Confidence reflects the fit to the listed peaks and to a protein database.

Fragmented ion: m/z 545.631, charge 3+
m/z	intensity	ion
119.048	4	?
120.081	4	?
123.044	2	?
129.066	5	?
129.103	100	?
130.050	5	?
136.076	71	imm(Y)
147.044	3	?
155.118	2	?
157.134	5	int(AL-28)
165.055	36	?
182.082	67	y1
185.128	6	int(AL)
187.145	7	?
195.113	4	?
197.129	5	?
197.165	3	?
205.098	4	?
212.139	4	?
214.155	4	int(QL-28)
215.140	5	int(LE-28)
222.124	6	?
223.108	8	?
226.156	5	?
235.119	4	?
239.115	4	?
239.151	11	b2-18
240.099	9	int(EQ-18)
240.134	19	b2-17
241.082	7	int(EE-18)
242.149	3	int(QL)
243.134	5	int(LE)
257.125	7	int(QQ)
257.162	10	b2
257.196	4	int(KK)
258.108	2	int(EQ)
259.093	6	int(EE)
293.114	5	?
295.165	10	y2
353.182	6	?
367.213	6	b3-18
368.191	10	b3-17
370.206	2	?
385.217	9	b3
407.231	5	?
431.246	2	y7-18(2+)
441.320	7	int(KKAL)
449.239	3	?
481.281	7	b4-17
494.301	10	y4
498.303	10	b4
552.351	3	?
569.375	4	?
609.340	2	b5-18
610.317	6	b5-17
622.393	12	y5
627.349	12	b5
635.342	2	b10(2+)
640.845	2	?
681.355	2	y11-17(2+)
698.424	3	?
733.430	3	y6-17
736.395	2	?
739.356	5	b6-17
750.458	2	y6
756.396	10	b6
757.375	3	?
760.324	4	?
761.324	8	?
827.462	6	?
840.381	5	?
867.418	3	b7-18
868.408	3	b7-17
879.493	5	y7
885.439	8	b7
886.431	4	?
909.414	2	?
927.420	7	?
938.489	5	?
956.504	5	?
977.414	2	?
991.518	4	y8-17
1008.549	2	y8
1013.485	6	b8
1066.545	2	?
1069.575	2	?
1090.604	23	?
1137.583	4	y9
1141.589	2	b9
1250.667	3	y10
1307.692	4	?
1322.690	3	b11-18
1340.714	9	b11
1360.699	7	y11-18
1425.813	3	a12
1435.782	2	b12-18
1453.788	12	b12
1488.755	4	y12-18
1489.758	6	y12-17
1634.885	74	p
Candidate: KQQLEEEQKKALY
Est. probability: 99%
Alternatives: none
Calculated mass: 1633.8675 Da
Explained intensity: 61%
Backbone bonds with an ion: 11 of 12
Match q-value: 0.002
Protein match: Ceramide kinase (CERK, Q8TCT0)
Location: 358-370

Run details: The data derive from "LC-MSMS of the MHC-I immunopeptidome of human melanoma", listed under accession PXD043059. This one is from Homo sapiens. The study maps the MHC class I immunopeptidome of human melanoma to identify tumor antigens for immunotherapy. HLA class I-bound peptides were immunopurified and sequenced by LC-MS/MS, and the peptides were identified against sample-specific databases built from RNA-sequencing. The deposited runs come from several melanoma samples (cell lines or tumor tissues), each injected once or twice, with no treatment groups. Sample details: extract: MHC class I immunoprecipitated peptides. No enzymatic digestion preceded the measurement of these peptides. The mass spectrometer used for acquisition was orbitrap.